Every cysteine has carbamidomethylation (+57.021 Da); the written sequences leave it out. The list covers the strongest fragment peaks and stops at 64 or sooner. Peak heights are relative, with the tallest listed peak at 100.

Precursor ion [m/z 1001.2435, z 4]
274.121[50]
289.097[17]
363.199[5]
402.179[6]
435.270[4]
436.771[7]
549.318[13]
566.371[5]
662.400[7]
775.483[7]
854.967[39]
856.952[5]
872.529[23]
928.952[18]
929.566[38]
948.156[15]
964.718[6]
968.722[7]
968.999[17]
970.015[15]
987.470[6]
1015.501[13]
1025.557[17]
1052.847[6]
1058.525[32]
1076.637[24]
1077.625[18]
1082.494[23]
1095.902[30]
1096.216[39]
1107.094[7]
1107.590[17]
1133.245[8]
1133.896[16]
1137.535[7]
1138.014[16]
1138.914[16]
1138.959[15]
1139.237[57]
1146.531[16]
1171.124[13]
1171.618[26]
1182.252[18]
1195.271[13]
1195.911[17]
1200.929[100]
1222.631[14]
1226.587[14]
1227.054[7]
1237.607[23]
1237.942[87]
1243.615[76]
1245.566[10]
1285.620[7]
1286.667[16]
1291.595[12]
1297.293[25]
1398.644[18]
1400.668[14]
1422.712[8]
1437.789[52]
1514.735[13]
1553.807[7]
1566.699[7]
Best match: LCQGEELQSDRDETGAYLIDRDPTYFGPILNFLR
Chance of being right: 0.99
Competing matches: none
Modifications: only the fixed ones
Formula: C176H269N47O58S
Monoisotopic mass: 4000.9265 Da
Mass error: +4.6 ppm
Share of listed intensity explained: 49%
Source protein: BTB/POZ domain-containing protein KCTD17 (KCTD17, Q8N5Z5)
Location: 53-86
Precursor neutral mass: 4000.945 Da
Annotation: 274.121 b2 | 289.097 int CQ | 402.179 b3 | 435.270 y3 | 436.771 y7 2+ | 549.318 y4 | 662.400 y5 | 775.483 y6 | 854.967 y14 2+ | 872.529 y7 | 929.566 y8 | 948.156 y24 3+ | 968.999 y16 2+ | 1015.501 y26 3+ | 1025.557 y17 2+ | 1076.637 y9 | 1095.902 y28 3+ | 1107.094 y18 2+ | 1107.590 y18 2+ 13C | 1138.914 y29 3+ | 1171.124 y20 2+ | 1171.618 y20 2+ 13C | 1200.929 y31 3+ | 1243.615 y32 3+ | 1437.789 y12

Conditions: The sample originates from Homo sapiens. Paclitaxel-arrested 293T cells lysed, anti-FLAG immunoprecipitation, SDS-PAGE, in-gel tryptic digestion; nano-LC C18 120 min gradient, Q Exactive HF-X DDA, ion trap CID MS/MS; Sequest HT/Proteome Discoverer and SAINT scoring. For digestion, trypsin was used. Fragmentation method: HCD.